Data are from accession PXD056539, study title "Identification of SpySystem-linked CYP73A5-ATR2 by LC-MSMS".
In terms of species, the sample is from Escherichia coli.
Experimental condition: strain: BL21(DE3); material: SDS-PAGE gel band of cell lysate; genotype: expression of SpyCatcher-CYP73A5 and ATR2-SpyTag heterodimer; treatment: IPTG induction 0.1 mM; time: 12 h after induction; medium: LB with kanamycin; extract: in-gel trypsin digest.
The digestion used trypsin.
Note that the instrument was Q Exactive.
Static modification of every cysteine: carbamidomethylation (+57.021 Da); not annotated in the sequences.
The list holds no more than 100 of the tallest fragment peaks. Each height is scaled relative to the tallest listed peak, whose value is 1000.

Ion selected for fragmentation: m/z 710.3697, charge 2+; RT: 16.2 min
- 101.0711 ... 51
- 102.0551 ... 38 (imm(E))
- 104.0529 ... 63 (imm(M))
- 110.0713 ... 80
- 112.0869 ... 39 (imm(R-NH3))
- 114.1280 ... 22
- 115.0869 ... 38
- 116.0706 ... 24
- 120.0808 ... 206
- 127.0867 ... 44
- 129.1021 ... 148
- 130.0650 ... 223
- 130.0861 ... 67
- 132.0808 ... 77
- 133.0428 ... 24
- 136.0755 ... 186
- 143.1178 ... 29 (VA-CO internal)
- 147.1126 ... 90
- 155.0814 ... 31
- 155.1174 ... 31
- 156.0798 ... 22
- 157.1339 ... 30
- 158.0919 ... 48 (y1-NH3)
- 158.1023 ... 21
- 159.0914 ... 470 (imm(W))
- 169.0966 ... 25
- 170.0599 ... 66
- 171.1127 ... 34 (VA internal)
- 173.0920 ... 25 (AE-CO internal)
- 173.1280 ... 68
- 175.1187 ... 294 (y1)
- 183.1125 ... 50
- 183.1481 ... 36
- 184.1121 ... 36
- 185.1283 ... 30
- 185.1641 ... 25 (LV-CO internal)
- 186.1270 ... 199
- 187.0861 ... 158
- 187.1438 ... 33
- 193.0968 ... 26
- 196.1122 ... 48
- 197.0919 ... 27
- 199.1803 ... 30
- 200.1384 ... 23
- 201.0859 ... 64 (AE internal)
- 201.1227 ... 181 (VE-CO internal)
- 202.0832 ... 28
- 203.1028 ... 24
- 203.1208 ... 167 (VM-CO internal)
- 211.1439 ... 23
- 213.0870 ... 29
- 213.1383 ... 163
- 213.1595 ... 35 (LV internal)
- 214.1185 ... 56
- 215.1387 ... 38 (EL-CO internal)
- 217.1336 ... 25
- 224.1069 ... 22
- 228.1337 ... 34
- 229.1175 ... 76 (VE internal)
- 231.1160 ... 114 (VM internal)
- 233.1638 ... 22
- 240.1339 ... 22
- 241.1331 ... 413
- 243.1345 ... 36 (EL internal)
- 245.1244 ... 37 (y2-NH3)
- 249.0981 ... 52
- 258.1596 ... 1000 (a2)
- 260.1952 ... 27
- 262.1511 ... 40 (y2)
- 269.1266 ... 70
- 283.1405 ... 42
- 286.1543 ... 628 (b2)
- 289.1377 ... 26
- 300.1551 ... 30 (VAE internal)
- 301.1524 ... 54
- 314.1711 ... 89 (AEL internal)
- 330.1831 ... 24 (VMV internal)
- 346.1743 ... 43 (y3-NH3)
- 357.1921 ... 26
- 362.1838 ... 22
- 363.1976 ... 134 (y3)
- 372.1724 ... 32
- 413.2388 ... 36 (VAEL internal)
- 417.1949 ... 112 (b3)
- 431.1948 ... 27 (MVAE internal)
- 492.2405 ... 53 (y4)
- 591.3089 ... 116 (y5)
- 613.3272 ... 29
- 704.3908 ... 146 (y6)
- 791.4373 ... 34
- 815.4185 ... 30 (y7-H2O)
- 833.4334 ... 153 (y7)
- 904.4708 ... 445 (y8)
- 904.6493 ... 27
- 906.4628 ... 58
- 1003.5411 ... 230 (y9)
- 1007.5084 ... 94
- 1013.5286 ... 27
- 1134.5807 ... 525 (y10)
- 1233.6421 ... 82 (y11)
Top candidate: WVMVAELVETSR
Chance of being right: 99%
Molecular formula: C63H102N16O19S | Monoisotopic mass: 1418.7228 Da | Precursor error: +1.5 ppm | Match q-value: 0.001 | From protein: ATP-dependent RNA helicase HrpA (hrpA, P43329) | Species: Escherichia coli | Precursor neutral mass: 1418.725 Da | Order not shown by the fragments: none